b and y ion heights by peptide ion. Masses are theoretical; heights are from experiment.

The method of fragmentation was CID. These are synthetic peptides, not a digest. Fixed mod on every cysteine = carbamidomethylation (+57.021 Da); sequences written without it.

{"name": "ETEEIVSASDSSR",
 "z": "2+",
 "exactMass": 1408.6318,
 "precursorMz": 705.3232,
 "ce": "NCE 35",
 "peak_list": [[551.242, 100.0, "y5"], [808.380, 95.0, "y8"], [622.279, 89.1, "y6"], [859.404, 35.7, "b8"], [788.367, 35.1, "b7"], [602.267, 27.1, "b5"], [921.464, 24.6, "y9"], [349.183, 16.0, "y3"], [464.210, 14.4, "y4"], [489.183, 8.8, "b4"], [590.278, 8.5, "y11^2"], [1050.506, 7.9, "y10"], [946.436, 7.3, "b9"], [709.311, 5.1, "y7"], [1179.549, 3.5, "y11"], [1061.463, 3.3, "b10"], [360.140, 3.3, "b3"], [525.757, 1.7, "y10^2"], [1148.495, 1.6, "b11"], [262.151, 1.6, "y2"], [231.098, 1.2, "b2"], [1235.527, 1.1, "b12"], [404.693, 0.8, "y8^2"], [461.235, 0.8, "y9^2"], [355.159, 0.2, "y7^2"], [1280.596, 0.1, "y12"]]}

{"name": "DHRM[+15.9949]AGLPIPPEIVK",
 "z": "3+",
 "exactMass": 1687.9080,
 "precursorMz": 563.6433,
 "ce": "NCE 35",
 "peak_list": [[682.413, 100.0, "y6"], [446.779, 71.9, "y8^2"], [797.372, 64.1, "b7"], [399.190, 52.7, "b7^2"], [504.258, 52.4, "b9^2"], [892.550, 41.0, "y8"], [447.716, 29.3, "b8^2"], [341.710, 22.7, "y6^2"], [342.648, 9.9, "b6^2"], [684.288, 9.7, "b6"], [722.374, 7.5, "b13^2"], [795.497, 5.4, "y7"], [718.918, 5.4, "y13^2"], [771.909, 3.5, "b14^2"], [1007.509, 3.5, "b9"], [894.425, 3.4, "b8"], [585.361, 2.9, "y5"], [665.832, 2.6, "b12^2"], [488.308, 2.3, "y4"], [552.785, 2.1, "b10^2"], [503.321, 2.0, "y9^2"], [359.265, 1.5, "y3"], [253.093, 1.5, "b2"], [601.311, 1.5, "b11^2"], [409.194, 1.4, "b3"], [787.448, 0.9, "y14^2"], [531.832, 0.8, "y10^2"], [314.137, 0.7, "b5^2"], [556.230, 0.6, "b4"], [627.267, 0.6, "b5"], [398.252, 0.4, "y7^2"], [293.184, 0.4, "y5^2"], [278.618, 0.3, "b4^2"], [246.181, 0.2, "y2"], [205.101, 0.2, "b3^2"], [1062.656, 0.1, "y10"], [1005.634, 0.1, "y9"], [180.136, 0.1, "y3^2"], [1133.693, 0.1, "y11"]]}

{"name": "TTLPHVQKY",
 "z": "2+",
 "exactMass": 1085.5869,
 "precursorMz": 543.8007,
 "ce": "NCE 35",
 "peak_list": [[771.415, 100.0, "y6"], [442.753, 34.3, "y7^2"], [453.264, 26.0, "b8^2"], [777.425, 22.4, "b7"], [386.211, 18.2, "y6^2"], [884.499, 16.3, "y7"], [310.176, 16.2, "y2"], [337.685, 14.2, "y5^2"], [649.367, 10.0, "b6"], [203.103, 9.0, "b2"], [438.235, 8.4, "y3"], [493.277, 8.3, "y8^2"], [905.520, 7.9, "b8"], [674.362, 5.3, "y5"], [182.081, 4.9, "y1"], [537.303, 3.7, "y4"], [550.298, 2.0, "b5"], [316.187, 1.6, "b3"], [413.239, 1.4, "b4"], [389.216, 0.6, "b7^2"], [985.547, 0.5, "y8"], [325.187, 0.4, "b6^2"], [269.155, 0.4, "y4^2"]]}

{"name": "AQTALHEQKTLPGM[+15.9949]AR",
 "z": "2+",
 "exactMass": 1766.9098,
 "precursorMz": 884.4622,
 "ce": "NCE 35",
 "peak_list": [[547.266, 100.0, "y5"], [1221.659, 79.1, "b11"], [761.397, 49.8, "y7"], [751.373, 44.3, "b7"], [1007.527, 35.2, "b9"], [1146.594, 35.0, "y10"], [1017.551, 31.1, "y9"], [622.331, 30.8, "b6"], [784.914, 29.4, "y14^2"], [642.330, 28.4, "y11^2"], [1283.652, 28.0, "y11"], [660.350, 21.9, "y6"], [734.390, 18.2, "y13^2"], [1108.575, 9.2, "b10"], [611.333, 7.8, "b11^2"], [1396.737, 6.1, "y12"], [889.492, 6.0, "y8"], [485.272, 5.8, "b5"], [1593.805, 4.5, "b15"], [554.791, 4.4, "b10^2"], [440.220, 3.9, "b8^2"], [797.406, 3.3, "b15^2"], [450.213, 3.1, "y4"], [688.370, 2.8, "b13^2"], [1568.821, 2.8, "y14"], [1318.711, 2.7, "b12"], [509.279, 2.3, "y9^2"], [1467.774, 2.0, "y13"], [393.191, 1.8, "y3"], [301.151, 1.7, "b3"], [1522.768, 1.6, "b14"], [504.267, 1.5, "b9^2"], [372.188, 1.4, "b4"], [1375.733, 1.1, "b13"]]}

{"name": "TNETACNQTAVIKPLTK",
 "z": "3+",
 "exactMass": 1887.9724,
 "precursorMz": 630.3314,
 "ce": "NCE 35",
 "peak_list": [[837.448, 100.0, "y15^2"], [772.927, 97.5, "y14^2"], [722.403, 84.5, "y13^2"], [686.884, 52.3, "y12^2"], [606.869, 16.1, "y11^2"], [216.098, 13.2, "b2"], [345.140, 12.3, "b3"], [586.392, 8.0, "y5"], [446.188, 7.4, "b4"], [517.225, 6.6, "b5"], [699.476, 4.5, "y6"], [458.297, 4.3, "y4"], [798.545, 4.0, "y7"], [549.848, 3.6, "y10^2"], [869.582, 3.3, "y8"], [764.875, 3.0, "b14^2"], [485.818, 2.4, "y9^2"], [716.348, 2.3, "b13^2"], [399.776, 2.2, "y7^2"], [435.295, 2.2, "y8^2"], [894.470, 1.9, "y16^2"], [821.417, 1.2, "b15^2"], [970.630, 1.2, "y9"], [677.256, 1.0, "b6"], [181.126, 0.9, "y3^2"], [871.941, 0.8, "b16^2"], [1190.511, 0.5, "b11"], [919.357, 0.4, "b8"], [1091.442, 0.4, "b10"], [350.242, 0.4, "y6^2"], [1098.688, 0.3, "y10"], [248.160, 0.3, "y2"], [361.245, 0.3, "y3"], [1020.405, 0.2, "b9"], [1303.595, 0.2, "b12"]]}

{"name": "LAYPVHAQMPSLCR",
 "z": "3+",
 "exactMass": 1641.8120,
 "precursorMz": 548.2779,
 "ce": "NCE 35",
 "peak_list": [[648.321, 100.0, "y11^2"], [506.258, 26.4, "b9^2"], [632.318, 13.8, "y5"], [185.128, 12.6, "b2"], [316.663, 9.7, "y5^2"], [481.731, 8.0, "y8^2"], [348.192, 7.2, "b3"], [1011.508, 3.3, "b9"], [448.234, 2.6, "y3"], [446.212, 2.4, "y7^2"], [535.266, 2.2, "y4"], [440.737, 2.1, "b8^2"], [763.359, 2.0, "y6"], [599.795, 1.9, "y10^2"], [880.468, 1.8, "b8"], [382.183, 1.8, "y6^2"], [341.190, 1.7, "b6^2"], [376.708, 1.6, "b7^2"], [445.245, 1.6, "b4"], [175.119, 1.0, "y1"], [335.150, 1.0, "y2"], [681.372, 0.9, "b6"], [598.300, 0.7, "b11^2"], [752.409, 0.5, "b7"], [554.784, 0.5, "b10^2"], [962.455, 0.4, "y8"], [891.418, 0.4, "y7"], [654.842, 0.3, "b12^2"], [268.136, 0.2, "y4^2"], [224.620, 0.1, "y3^2"], [544.313, 0.1, "b5"], [1099.514, 0.1, "y9"], [550.260, 0.1, "y9^2"], [1108.561, 0.1, "b10"]]}

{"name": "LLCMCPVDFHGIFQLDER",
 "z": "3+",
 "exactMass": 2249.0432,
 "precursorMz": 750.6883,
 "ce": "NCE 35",
 "peak_list": [[932.429, 100.0, "y15^2"], [786.894, 33.9, "y13^2"], [866.909, 33.2, "y14^2"], [387.206, 19.6, "b3"], [973.952, 15.3, "b16^2"], [304.162, 14.0, "y2"], [631.320, 11.3, "y10^2"], [678.277, 9.6, "b5"], [977.505, 7.2, "y8"], [807.400, 6.2, "y6"], [989.425, 5.9, "b8"], [1068.987, 5.4, "y17^2"], [688.833, 5.2, "y11^2"], [518.247, 4.2, "b4"], [227.175, 3.8, "b2"], [722.333, 3.7, "b12^2"], [660.331, 2.8, "y5"], [738.367, 2.7, "y12^2"], [874.398, 2.7, "b7"], [557.786, 2.7, "y9^2"], [1261.632, 2.7, "y10"], [859.896, 2.1, "b14^2"], [637.280, 2.0, "b10^2"], [532.273, 1.5, "y4"], [920.484, 1.5, "y7"], [916.438, 1.5, "b15^2"], [1114.564, 1.5, "y9"], [665.791, 1.2, "b11^2"], [419.188, 1.0, "y3"], [1038.473, 1.0, "b17^2"], [1376.659, 0.6, "y11"], [1572.781, 0.5, "y13"], [795.867, 0.5, "b13^2"], [1136.494, 0.4, "b9"], [775.330, 0.4, "b6"], [404.203, 0.3, "y6^2"], [1443.658, 0.3, "b12"], [489.256, 0.3, "y8^2"], [1273.553, 0.3, "b10"], [1590.727, 0.1, "b13"], [330.669, 0.1, "y5^2"], [1475.728, 0.1, "y12"], [1330.574, 0.1, "b11"], [1732.811, 0.1, "y14"], [1718.785, 0.1, "b14"]]}

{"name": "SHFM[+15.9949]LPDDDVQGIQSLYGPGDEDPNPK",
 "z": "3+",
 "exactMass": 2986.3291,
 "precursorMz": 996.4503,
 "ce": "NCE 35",
 "peak_list": [[1025.453, 100.0, "y10"], [981.949, 92.0, "b17^2"], [968.432, 66.3, "y9"], [1188.517, 61.4, "y11"], [900.417, 43.9, "b16^2"], [1267.045, 28.5, "b23^2"], [843.875, 16.9, "b15^2"], [843.902, 16.9, "y16^2"], [844.366, 16.9, "b7"], [455.261, 15.3, "y4"], [1301.547, 14.0, "b11"], [1301.601, 14.0, "y12"], [1372.593, 13.6, "b25^2"], [736.330, 11.3, "b13^2"], [1388.633, 11.1, "y13"], [800.359, 10.5, "b14^2"], [1010.459, 9.6, "b18^2"], [1209.531, 8.2, "b22^2"], [1145.010, 7.7, "b21^2"], [1471.652, 7.2, "b13"], [1178.532, 6.8, "y22^2"], [814.358, 6.3, "y7"], [907.931, 6.0, "y17^2"], [1173.488, 5.7, "b10"], [632.286, 5.1, "b5"], [679.788, 5.0, "b12^2"], [1516.691, 5.0, "y14"], [484.720, 5.0, "y9^2"], [758.849, 4.8, "y14^2"], [594.762, 4.1, "y11^2"], [959.393, 3.8, "b8"], [1087.497, 3.7, "b20^2"], [699.331, 3.6, "y6"], [871.379, 3.4, "y8"], [1599.711, 3.2, "b14"], [815.391, 3.1, "y15^2"], [570.288, 2.8, "y5"], [651.277, 2.8, "b11^2"], [651.304, 2.8, "y12^2"], [1358.568, 2.7, "b12"], [513.230, 2.3, "y10^2"], [1799.827, 2.3, "b16"], [694.820, 2.2, "y13^2"], [1962.890, 2.1, "b17"], [1074.420, 1.8, "b9"], [1235.074, 1.6, "y23^2"], [519.202, 1.6, "b4"], [957.466, 1.6, "y18^2"], [1686.743, 1.2, "b15"], [1686.797, 1.2, "y16"], [1382.126, 1.2, "y25^2"], [1315.571, 1.0, "b24^2"], [1072.493, 1.0, "y20^2"], [1058.986, 0.8, "b19^2"], [729.339, 0.8, "b6"], [1450.656, 0.6, "y26^2"], [1308.592, 0.5, "y24^2"], [537.714, 0.5, "b9^2"], [587.248, 0.5, "b10^2"], [358.208, 0.3, "y3"], [1421.119, 0.3, "b26^2"], [372.167, 0.3, "b3"], [422.687, 0.2, "b7^2"], [436.193, 0.2, "y8^2"], [365.173, 0.1, "b6^2"], [480.200, 0.1, "b8^2"], [350.169, 0.1, "y6^2"]]}